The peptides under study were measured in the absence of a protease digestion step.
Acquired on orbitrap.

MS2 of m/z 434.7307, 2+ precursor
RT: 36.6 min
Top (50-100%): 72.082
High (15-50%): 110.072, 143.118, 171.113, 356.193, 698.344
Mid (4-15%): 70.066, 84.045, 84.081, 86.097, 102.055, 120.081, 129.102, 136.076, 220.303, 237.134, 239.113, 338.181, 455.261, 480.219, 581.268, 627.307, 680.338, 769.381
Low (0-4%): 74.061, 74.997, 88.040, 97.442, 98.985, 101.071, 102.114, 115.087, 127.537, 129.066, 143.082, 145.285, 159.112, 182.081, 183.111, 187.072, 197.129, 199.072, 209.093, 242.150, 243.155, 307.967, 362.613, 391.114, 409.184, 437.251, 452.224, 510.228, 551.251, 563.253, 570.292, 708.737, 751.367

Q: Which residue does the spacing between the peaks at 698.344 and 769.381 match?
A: Here the gap is 71.037, a match for alanine (A) with its residue mass of 71.037.

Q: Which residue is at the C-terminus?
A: Valine, symbol V.

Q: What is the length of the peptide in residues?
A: 9 residues.

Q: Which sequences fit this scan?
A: VAAGDVHTV - 99%

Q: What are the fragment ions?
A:
| m/z | ion |
|---|---|
| 72.08 | V immonium |
| 143.12 | a(2) |
| 171.11 | b(2) |
| 110.07 | H immonium |
| 698.34 | y(7) |
| 356.19 | y(3) |
| 338.18 | y(3)-18 |
| 769.38 | y(8) |
| 627.31 | y(6) |
| 680.34 | y(7)-18 |
| 237.13 | internal-VH |
| 455.26 | y(4) |
| 239.11 | internal-HT |
| 437.25 | y(4)-18 |
| 115.09 | internal-AA-28 |
| 751.37 | b(8) |
| 409.18 | internal-GDVH |
| 74.06 | T immonium |
| 570.29 | y(5) |
| 88.04 | D immonium |
| 143.08 | internal-AA |
| 242.15 | b(3) |
| 101.07 | internal-AG-28 |
| 129.07 | internal-AG |

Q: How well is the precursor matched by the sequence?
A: The mass error is +2.1 ppm, as the calculated m/z is 434.7298.

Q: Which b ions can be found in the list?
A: b2, b3 and b8.

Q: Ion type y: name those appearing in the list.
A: y3, y4, y5, y6, y7 and y8.